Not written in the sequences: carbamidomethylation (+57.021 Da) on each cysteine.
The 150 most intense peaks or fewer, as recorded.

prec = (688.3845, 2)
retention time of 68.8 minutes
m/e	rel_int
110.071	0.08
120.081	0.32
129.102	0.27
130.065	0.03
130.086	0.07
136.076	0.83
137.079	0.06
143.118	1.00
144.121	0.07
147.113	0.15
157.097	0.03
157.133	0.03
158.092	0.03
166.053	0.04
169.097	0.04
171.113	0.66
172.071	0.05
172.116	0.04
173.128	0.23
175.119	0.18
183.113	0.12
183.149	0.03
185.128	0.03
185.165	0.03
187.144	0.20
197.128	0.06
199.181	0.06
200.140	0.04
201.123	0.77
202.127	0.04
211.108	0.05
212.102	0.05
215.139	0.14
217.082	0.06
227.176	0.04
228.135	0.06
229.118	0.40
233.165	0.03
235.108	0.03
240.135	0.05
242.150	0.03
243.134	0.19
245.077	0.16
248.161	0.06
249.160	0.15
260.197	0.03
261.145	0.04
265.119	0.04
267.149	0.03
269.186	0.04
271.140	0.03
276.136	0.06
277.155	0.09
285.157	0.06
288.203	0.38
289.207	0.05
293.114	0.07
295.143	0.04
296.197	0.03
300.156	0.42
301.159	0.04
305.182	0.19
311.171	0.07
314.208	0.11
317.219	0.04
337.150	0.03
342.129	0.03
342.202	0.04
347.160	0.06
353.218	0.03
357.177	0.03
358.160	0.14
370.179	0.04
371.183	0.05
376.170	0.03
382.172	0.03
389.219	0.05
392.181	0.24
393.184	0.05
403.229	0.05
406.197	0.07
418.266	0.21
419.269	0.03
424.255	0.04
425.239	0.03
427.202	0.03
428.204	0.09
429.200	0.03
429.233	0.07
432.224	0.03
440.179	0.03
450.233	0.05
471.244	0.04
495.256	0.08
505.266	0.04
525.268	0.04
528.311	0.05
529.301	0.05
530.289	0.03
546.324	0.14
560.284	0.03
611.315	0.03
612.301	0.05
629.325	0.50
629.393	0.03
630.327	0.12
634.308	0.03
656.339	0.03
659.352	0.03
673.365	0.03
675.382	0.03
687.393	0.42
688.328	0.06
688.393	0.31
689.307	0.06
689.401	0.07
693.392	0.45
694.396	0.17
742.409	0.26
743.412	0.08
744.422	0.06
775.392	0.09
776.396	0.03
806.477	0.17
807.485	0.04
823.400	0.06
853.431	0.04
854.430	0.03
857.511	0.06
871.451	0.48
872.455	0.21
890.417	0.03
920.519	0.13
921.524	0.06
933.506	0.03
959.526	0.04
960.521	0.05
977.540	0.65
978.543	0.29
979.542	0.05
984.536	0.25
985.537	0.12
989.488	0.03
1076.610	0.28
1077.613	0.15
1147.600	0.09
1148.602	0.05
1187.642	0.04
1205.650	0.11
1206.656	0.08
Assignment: GIEVGNIFQLGTK
How sure: very high, 99%
Modified residues: none; Chemical formula: C62H102N16O19; Calculated mass: 1374.7507 Da; Mass error: +2.7 ppm; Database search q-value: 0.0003; Precursor neutral mass: 1374.754 Da; Residues whose order the peaks leave open: G1-I2
Interpreted peaks: F immonium = 120.081, y1-H2O = 129.102, y1-NH3 = 130.086, a2 = 143.118, a2 13C = 144.121, y1 = 147.113, b2 = 171.113, b2 13C = 172.116, y2 = 248.161, int(VGN) = 271.140, int(GNI) = 285.157, b3 = 300.156, b3 13C = 301.159, y3 = 305.182, int(IEV) = 342.202, int(IFQ) = 389.219, y4 = 418.266, y4 13C = 419.269, int(GNIF) = 432.224, y5-H2O = 528.311, y5-NH3 = 529.301, y10-NH3++ = 530.289, y5 = 546.324, y6-H2O = 675.382, y6 = 693.392, y6 13C = 694.396, y7 = 806.477, y7 13C = 807.485, y8 = 920.519, y8 13C = 921.524, y9-H2O = 959.526, y9-NH3 = 960.521, y9 = 977.540, y9 13C = 978.543, y9 13C2 = 979.542, y10 = 1076.610, y10 13C = 1077.613, y11-H2O = 1187.642, y11 = 1205.650, y11 13C = 1206.656
Probable co-eluting peptide: DLYIEIPEDIR, charge 2, m/z 688.36; its peaks: y1 = 175.119, b2 = 229.118, y2 = 288.203, b3 = 392.181, y3 = 403.229, b4 = 505.266, y5 = 629.325, b5 = 634.308, y6 = 742.409, y7 = 871.451, y8 = 984.536, y9 = 1147.600

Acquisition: enzyme=trypsin. Instrument and fragmentation method: Orbitrap Exploris 480, HCD.